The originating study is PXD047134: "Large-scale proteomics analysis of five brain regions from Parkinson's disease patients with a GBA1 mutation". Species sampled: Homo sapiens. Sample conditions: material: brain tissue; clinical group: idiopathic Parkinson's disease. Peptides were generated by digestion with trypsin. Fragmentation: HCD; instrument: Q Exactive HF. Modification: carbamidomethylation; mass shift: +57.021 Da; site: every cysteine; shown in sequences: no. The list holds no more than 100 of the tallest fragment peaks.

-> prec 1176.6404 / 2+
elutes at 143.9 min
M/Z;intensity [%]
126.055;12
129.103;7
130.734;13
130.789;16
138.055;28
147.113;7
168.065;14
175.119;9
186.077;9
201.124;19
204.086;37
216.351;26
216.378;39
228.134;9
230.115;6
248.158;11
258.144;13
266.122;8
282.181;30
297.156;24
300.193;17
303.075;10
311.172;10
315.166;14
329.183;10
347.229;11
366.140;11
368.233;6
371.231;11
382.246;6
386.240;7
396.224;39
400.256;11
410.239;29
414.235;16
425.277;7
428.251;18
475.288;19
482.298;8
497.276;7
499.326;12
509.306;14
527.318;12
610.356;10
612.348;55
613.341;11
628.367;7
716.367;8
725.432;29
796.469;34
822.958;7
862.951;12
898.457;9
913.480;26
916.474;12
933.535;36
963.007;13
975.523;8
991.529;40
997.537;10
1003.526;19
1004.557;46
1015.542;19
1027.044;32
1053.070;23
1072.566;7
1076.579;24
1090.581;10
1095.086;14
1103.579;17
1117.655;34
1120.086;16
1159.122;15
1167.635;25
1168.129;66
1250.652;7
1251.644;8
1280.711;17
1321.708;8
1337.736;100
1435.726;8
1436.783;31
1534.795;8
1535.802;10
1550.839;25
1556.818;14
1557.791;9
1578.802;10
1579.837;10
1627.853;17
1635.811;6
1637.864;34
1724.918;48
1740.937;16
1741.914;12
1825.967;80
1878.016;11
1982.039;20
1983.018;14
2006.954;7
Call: ISVAGVTSSNVGYLAHAIHQVTK [0.99]
Chemical formula: C104H170N30O32; Theoretical neutral mass: 2351.2597 Da; Mass error: +2.8 ppm; Cleavages seen: 22 of 22; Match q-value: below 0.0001; Observed mass: 2351.266 Da; Order not shown by the fragments: none
Assignments:
129.103	y1-H2O
147.113	y1
201.124	b2
228.134	QV internal
248.158	y2
258.144	SVA internal
266.122	HQ internal
282.181	b3-H2O
300.193	b3
311.172	QVT-H2O internal
315.166	SVAG internal
329.183	QVT internal
347.229	y3
371.231	b4
400.256	a5
410.239	b5-H2O
428.251	b5
475.288	y4
499.326	a6
509.306	b6-H2O
527.318	b6
610.356	b7-H2O
612.348	y5
628.367	b7
725.432	y6
796.469	y7
862.951	y16^2+
898.457	b10-H2O
913.480	y17^2+
916.474	b10
933.535	y8
963.007	y18^2+
991.529	y19^2+
997.537	b11-H2O
1003.526	b20^2+
1004.557	y9
1015.542	b11
1027.044	y20^2+
1053.070	b21^2+
1072.566	b12
1076.579	y21^2+
1095.086	b22-NH3^2+
1103.579	b22^2+
1117.655	y10
1120.086	y22^2+
1167.635	p-H2O^2+
1168.129	p-NH3^2+
1280.711	y11
1337.736	y12
1436.783	y13
1550.839	y14
1556.818	b16
1627.853	b17
1637.864	y15
1724.918	y16
1740.937	b18
1825.967	y17
1878.016	b19
1982.039	y19